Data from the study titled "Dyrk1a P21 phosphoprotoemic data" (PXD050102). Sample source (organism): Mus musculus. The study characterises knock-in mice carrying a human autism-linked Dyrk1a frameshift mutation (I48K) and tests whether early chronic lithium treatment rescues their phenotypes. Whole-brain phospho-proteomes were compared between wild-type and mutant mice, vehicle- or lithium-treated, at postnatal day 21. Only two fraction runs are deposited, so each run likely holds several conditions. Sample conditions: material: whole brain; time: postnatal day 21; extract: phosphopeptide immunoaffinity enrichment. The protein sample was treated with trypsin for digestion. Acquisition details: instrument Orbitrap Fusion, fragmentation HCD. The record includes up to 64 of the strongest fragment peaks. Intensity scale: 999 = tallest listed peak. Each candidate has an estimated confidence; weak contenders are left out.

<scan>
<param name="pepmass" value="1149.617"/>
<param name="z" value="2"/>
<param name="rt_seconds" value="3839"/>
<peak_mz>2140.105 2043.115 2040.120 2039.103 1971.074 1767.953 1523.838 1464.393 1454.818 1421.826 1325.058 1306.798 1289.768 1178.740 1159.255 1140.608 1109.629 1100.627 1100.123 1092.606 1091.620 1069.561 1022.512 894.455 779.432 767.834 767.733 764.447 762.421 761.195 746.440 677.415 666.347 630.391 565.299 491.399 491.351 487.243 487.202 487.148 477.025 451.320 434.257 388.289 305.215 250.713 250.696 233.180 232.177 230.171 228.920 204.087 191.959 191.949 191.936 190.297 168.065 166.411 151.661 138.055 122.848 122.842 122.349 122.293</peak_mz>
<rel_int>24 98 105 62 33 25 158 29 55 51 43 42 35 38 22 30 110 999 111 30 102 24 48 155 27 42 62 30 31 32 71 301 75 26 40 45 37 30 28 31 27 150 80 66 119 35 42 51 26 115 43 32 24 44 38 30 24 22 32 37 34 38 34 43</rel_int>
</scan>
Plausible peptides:
1) [TMTpro]-EMTLDQK[TMTpro]S[Phospho]PEK[TMTpro] (0.99)
Calculated monoisotopic mass: 2297.2160 Da
Organism: Mus musculus
Neutral mass: 2297.219 Da
Peak annotations: 1100.627 (precursor-H3PO4++), 677.415 (y3+), 1523.838 (b8-H3PO4+), 894.455 (b5+), 451.320 (y1+), 305.215 (intact tag), 434.257 (b1+), 666.347 (b3+), 746.440 (y4-H3PO4+), 1454.818 (b7+), 1421.826 (y7-H3PO4+), 1022.512 (b6+), 1306.798 (y6-H3PO4+), 565.299 (b2+), 1178.740 (y5-H3PO4+), 762.421 (b8-H3PO4++), 1140.608 (precursor-H2O++), 779.432 (b4+)